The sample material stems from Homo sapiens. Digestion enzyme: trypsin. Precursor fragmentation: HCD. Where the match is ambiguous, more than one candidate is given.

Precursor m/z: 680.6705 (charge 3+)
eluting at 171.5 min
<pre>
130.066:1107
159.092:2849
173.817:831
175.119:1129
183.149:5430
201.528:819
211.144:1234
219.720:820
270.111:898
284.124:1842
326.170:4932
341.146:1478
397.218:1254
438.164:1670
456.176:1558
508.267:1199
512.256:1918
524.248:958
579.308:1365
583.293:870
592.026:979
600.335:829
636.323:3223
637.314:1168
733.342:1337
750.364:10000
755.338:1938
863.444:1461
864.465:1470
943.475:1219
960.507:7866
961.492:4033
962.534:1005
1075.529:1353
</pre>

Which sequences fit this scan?
DGPADIWPLDPLNGAWFR, probability 99%

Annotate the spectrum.
159.092 [W immonium] | 175.119 [y1] | 183.149 [internal-PL-CO] | 211.144 [internal-PL] | 270.111 [b3] | 284.124 [internal-PAD] | 326.170 [internal-PLD] | 341.146 [b4] | 438.164 [b5-H2O] | 456.176 [b5] | 508.267 [y3] | 579.308 [y4] | 636.323 [y5] | 733.342 [y6-NH3] | 750.364 [y6] | 755.338 [b7] | 863.444 [y7] | 943.475 [y8-NH3] | 960.507 [y8] | 1075.529 [y9]

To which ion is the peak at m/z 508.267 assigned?
m/z 508.267 = y3; the last 3 residues (WFR), charge 1+.

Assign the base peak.
It is y6 at m/z 750.364: the last 6 residues (NGAWFR), charge 1+.

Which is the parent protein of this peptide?
N-acylethanolamine-hydrolyzing acid amidase (NAAA, Q02083), residues 266 to 283.